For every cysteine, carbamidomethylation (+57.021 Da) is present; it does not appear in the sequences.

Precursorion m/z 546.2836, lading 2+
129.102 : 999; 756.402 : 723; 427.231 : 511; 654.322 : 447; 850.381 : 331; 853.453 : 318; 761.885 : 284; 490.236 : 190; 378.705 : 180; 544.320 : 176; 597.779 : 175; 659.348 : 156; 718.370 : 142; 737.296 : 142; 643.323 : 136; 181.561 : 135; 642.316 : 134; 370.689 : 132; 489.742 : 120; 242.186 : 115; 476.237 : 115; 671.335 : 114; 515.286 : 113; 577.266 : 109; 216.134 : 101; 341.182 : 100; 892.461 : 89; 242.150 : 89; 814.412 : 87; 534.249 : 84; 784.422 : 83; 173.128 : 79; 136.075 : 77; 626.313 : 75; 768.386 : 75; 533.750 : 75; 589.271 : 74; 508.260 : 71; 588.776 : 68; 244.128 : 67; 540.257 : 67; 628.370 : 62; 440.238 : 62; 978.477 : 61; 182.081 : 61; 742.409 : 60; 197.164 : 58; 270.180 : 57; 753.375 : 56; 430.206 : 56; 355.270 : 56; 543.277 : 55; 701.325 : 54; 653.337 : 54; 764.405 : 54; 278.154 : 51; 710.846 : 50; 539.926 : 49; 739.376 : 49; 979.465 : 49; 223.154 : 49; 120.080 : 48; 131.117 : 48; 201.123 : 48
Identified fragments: 850.381 y7, 490.236 y4, 737.296 y6, 489.742 y8^2, 242.186 b2, 577.266 y5, 814.412 b7, 978.477 y8, 355.270 b3, 278.154 y2
ID: IKICSPDKM
Probability: 90%
Chemical formula: C46H82N12O14S2; Error: +1.1 ppm; Share of listed intensity explained: 15%; Bond coverage: 6 of 8; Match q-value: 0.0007; Peptide ends: one end was not made by the enzyme; Residues whose order the peaks leave open: P6-D7, K8-M9

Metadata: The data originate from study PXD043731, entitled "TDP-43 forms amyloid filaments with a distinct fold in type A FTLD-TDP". The sample was sourced from Homo sapiens. The digest was prepared with chymotrypsin. Mass spectrometer Orbitrap Eclipse, fragmentation HCD.